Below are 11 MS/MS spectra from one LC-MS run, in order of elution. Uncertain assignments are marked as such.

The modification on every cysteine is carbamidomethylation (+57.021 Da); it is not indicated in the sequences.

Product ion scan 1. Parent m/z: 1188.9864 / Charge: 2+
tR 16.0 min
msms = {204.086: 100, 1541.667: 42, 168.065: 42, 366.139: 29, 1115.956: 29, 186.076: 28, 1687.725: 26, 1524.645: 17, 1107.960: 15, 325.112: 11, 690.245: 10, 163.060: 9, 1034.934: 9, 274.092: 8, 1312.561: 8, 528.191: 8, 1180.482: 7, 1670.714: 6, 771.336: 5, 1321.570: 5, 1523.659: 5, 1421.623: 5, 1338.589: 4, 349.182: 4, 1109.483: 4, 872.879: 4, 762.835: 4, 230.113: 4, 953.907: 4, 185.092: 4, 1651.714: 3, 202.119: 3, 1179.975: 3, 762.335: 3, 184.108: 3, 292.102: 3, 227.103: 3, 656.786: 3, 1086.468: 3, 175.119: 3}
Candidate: QTPEYQNESSR, glycosylated (about 1038 Da of glycan, composition uncertain)
How sure: highly likely
Also possible: none close
Peak annotations: 175.119 (y1); 349.182 (y3); 1109.483 (y9); 230.113 (b2); 202.119 (a2); 168.065 (ox HexNAc-2H2O); 186.076 (ox HexNAc-H2O); 204.086 (ox HexNAc); 366.139 (ox HexHexNAc); 528.191 (ox Hex2HexNAc); 771.336 (Y1++); 872.879 (Y2++); 953.907 (Y3++); 1034.934 (Y4++); 1115.956 (Y5++); 1338.589 (Y0); 1541.667 (Y1); 1687.725 (Y1+Fuc); 227.103 (internal PE)

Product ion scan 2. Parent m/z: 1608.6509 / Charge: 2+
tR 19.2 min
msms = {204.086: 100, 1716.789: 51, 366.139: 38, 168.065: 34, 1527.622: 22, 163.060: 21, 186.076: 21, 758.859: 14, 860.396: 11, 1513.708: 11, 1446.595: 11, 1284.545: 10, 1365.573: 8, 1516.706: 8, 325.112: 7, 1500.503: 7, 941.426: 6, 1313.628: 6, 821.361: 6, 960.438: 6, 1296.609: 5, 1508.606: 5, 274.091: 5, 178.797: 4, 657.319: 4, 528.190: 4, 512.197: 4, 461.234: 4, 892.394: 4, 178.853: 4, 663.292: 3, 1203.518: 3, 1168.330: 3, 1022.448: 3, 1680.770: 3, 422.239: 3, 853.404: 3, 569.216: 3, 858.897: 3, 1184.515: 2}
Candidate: AEPPLNASASDQGEK, glycosylated (about 1703 Da of glycan, composition uncertain)
How sure: highly likely
Also possible: none close
Peak annotations: 461.234 (y4); 663.292 (y6); 821.361 (y8); 892.394 (y9); 1313.628 (y13); 657.319 (y13++); 1296.609 (y13-NH3); 168.065 (ox HexNAc-2H2O); 186.076 (ox HexNAc-H2O); 204.086 (ox HexNAc); 366.139 (ox HexHexNAc); 528.190 (ox Hex2HexNAc); 858.897 (Y1++); 960.438 (Y2++); 1203.518 (Y5++); 1513.708 (Y0); 1716.789 (Y1); 422.239 (internal PPLN)

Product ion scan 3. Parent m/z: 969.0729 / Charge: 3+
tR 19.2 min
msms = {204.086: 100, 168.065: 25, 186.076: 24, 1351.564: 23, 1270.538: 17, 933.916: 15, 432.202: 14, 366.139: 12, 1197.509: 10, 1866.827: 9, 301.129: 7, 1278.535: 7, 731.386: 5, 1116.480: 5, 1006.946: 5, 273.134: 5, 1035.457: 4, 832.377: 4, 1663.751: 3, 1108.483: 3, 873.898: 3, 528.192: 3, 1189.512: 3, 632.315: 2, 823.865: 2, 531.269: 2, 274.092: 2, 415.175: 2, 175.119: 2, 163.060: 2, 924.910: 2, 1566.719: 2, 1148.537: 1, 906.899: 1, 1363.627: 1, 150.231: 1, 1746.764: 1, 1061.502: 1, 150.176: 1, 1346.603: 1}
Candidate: HYTN(+1241.45)SSQDVTVPCR
How sure: highly likely
Also possible: none close
Mods: an N-glycan of composition HexNAc3Hex3Fuc1 on N4; Precursor error: +0.1 ppm; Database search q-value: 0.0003; Residues the ladder does not order: H1-Y2, T3-N4, S6-D8, P12-C13
Peak annotations: 175.119 (y1); 432.202 (y3); 531.269 (y4); 632.315 (y5); 731.386 (y6); 1061.502 (y9); 1148.537 (y10); 1363.627 (y12); 301.129 (b2); 415.175 (y3-NH3); 1346.603 (y12-NH3); 273.134 (a2); 168.065 (ox HexNAc-2H2O); 186.076 (ox HexNAc-H2O); 204.086 (ox HexNAc); 366.139 (ox HexHexNAc); 528.192 (ox Hex2HexNAc); 832.377 (Y0++); 933.916 (Y1++); 1006.946 (Y1+Fuc++); 1035.457 (Y2++); 1108.483 (Y2+Fuc++); 1197.509 (Y4++); 1278.535 (Y5++); 1663.751 (Y0); 1866.827 (Y1)

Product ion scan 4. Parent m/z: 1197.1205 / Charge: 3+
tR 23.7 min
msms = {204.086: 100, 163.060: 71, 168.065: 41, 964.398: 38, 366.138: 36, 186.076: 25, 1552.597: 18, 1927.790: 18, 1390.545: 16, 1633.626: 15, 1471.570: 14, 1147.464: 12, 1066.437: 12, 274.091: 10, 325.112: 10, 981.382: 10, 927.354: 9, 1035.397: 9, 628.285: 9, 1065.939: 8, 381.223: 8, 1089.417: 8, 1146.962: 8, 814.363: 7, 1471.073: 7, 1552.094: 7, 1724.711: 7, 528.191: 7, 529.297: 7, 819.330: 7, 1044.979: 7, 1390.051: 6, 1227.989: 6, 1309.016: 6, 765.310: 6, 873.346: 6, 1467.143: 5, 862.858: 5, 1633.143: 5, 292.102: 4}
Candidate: CSGNESYLWSCPHK with an N-glycan of about 1865 Da, composition not settled
How sure: highly likely
Also possible: none close
Peak annotations: 381.223 (y3); 628.285 (y5); 814.363 (y6); 168.065 (ox HexNAc-2H2O); 186.076 (ox HexNAc-H2O); 204.086 (ox HexNAc); 366.138 (ox HexHexNAc); 528.191 (ox Hex2HexNAc); 862.858 (Y0++); 964.398 (Y1++); 1065.939 (Y2++); 1146.962 (Y3++); 1227.989 (Y4++); 1309.016 (Y5++); 1724.711 (Y0); 1927.790 (Y1); 1066.437 (Y2++ iso1); 1147.464 (Y3++ iso1)

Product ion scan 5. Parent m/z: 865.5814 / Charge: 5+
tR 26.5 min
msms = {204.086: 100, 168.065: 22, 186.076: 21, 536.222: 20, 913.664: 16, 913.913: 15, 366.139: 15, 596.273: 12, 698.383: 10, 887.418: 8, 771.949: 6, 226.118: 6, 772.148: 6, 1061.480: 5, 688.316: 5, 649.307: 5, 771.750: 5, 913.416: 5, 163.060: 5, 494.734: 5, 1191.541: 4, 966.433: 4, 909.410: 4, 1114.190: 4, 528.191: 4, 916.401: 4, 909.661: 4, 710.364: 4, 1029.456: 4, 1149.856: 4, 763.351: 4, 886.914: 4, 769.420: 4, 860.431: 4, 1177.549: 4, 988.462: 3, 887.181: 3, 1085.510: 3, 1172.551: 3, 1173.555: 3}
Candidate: no confident match

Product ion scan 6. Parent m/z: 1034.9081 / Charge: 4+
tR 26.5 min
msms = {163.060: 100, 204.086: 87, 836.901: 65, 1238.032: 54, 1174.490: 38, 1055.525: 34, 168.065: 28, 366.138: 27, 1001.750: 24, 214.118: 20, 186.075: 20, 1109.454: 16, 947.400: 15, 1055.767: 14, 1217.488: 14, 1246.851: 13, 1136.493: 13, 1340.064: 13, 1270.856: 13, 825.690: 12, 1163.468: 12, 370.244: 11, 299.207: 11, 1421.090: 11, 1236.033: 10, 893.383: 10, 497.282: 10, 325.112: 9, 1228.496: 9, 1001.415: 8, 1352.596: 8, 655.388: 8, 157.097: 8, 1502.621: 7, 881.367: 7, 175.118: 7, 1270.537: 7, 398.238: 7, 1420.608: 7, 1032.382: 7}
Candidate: unassigned

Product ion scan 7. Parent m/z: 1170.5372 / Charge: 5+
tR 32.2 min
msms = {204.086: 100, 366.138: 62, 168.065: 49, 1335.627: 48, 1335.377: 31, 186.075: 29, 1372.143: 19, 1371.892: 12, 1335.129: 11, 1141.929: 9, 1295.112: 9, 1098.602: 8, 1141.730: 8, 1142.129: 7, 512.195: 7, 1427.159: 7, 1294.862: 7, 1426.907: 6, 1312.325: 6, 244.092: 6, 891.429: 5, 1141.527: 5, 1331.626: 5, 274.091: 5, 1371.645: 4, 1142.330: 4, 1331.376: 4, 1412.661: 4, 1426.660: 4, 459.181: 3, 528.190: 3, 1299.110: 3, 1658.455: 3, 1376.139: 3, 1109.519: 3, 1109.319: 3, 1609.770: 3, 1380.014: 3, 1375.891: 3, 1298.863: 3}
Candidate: not identified

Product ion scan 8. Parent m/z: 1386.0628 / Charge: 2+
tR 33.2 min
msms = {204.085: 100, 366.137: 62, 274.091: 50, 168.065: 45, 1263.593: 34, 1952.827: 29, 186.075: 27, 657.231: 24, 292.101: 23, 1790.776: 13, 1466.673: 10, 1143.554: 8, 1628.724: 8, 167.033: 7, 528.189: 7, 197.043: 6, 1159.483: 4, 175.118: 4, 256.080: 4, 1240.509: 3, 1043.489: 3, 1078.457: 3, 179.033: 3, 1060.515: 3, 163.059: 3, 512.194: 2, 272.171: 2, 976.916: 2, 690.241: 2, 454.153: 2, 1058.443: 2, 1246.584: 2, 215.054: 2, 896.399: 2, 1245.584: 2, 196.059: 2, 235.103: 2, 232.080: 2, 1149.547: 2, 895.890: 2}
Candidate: unknown

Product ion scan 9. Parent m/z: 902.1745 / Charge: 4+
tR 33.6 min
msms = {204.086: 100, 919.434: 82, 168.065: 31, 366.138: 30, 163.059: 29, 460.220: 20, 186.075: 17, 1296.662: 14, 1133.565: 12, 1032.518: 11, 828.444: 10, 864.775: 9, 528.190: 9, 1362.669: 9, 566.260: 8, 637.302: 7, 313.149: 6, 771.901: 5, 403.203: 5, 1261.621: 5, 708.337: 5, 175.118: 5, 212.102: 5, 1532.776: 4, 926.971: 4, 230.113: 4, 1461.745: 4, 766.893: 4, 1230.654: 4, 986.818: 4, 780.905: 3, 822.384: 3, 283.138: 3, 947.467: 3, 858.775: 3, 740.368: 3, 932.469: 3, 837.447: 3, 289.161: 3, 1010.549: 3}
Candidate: VN(+1216.42)LTTNTIAVTQTLPNAAYNNR
How sure: highly likely
Also possible: none close
Mods: an N-glycan of composition HexNAc2Hex5 on N2; Precursor error: +1.7 ppm; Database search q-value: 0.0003; Residues the ladder does not order: V1-I8
Peak annotations: 175.118 (y1); 289.161 (y2); 403.203 (y3); 566.260 (y4); 637.302 (y5); 708.337 (y6); 822.384 (y7); 919.434 (y8); 460.220 (y8++); 1032.518 (y9); 1133.565 (y10); 1261.621 (y11); 1362.669 (y12); 1461.745 (y13); 1532.776 (y14); 766.893 (y14++); 1010.549 (b10-NH3); 168.065 (ox HexNAc-2H2O); 186.075 (ox HexNAc-H2O); 204.086 (ox HexNAc); 366.138 (ox HexHexNAc); 528.190 (ox Hex2HexNAc); 864.775 (Y1+++); 932.469 (Y2+++); 1296.662 (Y1++); 212.102 (internal PN); 230.113 (internal TQ); 283.138 (internal PNA)

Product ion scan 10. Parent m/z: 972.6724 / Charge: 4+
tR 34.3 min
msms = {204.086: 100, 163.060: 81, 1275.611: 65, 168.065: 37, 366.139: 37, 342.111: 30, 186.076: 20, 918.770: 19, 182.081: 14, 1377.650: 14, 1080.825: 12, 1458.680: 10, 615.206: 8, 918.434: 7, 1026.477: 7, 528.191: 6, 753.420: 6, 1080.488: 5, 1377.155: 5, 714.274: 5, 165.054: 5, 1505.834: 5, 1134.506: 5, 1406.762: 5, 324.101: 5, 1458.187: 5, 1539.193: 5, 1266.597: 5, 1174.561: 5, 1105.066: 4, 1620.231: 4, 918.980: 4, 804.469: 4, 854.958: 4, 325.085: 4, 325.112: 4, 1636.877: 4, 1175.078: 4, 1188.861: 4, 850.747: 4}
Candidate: LAGKPTHVN(+1540.53)VSVVMAEVDGTCY
How sure: highly likely
Also possible: none close
Mods: an N-glycan of composition HexNAc2Hex7 on N9; Precursor error: -0.7 ppm; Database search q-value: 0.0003; Residues the ladder does not order: L1-V8, N9-E16, D18-T20
Peak annotations: 182.081 (y1); 342.111 (y2); 615.206 (y5); 714.274 (y6); 804.469 (b8); 324.101 (y2-H2O); 168.065 (ox HexNAc-2H2O); 186.076 (ox HexNAc-H2O); 204.086 (ox HexNAc); 366.139 (ox HexHexNAc); 528.191 (ox Hex2HexNAc); 850.747 (Y1+++); 918.434 (Y2+++); 1026.477 (Y4+++); 1080.488 (Y5+++); 1275.611 (Y1++); 1377.155 (Y2++); 1458.187 (Y3++); 1539.193 (Y4++); 1620.231 (Y5++); 918.770 (Y2+++ iso1); 1080.825 (Y5+++ iso1); 1377.650 (Y2++ iso1); 1458.680 (Y3++ iso1)

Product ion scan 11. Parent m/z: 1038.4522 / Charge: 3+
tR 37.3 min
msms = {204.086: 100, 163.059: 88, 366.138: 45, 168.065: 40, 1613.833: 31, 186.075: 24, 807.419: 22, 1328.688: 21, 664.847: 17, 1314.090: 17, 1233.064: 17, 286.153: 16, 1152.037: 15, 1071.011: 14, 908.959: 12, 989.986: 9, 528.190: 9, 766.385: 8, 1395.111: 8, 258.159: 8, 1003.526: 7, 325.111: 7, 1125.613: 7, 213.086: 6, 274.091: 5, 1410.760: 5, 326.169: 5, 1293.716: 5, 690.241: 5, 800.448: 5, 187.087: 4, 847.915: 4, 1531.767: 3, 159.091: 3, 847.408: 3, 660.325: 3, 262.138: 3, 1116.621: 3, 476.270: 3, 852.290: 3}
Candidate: VWPDLPNITIDK with an N-glycan of about 1703 Da, composition not settled
How sure: highly likely
Also possible: none close
Peak annotations: 262.138 (y2); 476.270 (y4); 800.448 (y7); 1125.613 (y10); 286.153 (b2); 258.159 (a2); 168.065 (ox HexNAc-2H2O); 186.075 (ox HexNAc-H2O); 204.086 (ox HexNAc); 366.138 (ox HexHexNAc); 528.190 (ox Hex2HexNAc); 660.325 (Y3+++); 807.419 (Y1++); 908.959 (Y2++); 989.986 (Y3++); 1071.011 (Y4++); 1152.037 (Y5++); 1410.760 (Y0); 1613.833 (Y1); 213.086 (internal PD); 326.169 (internal PDL); 159.091 (imm. W)

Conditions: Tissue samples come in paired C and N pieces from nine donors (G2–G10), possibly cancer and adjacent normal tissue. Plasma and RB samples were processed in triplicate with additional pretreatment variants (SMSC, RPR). The sample was digested using trypsin. The fragmentation method was HCD.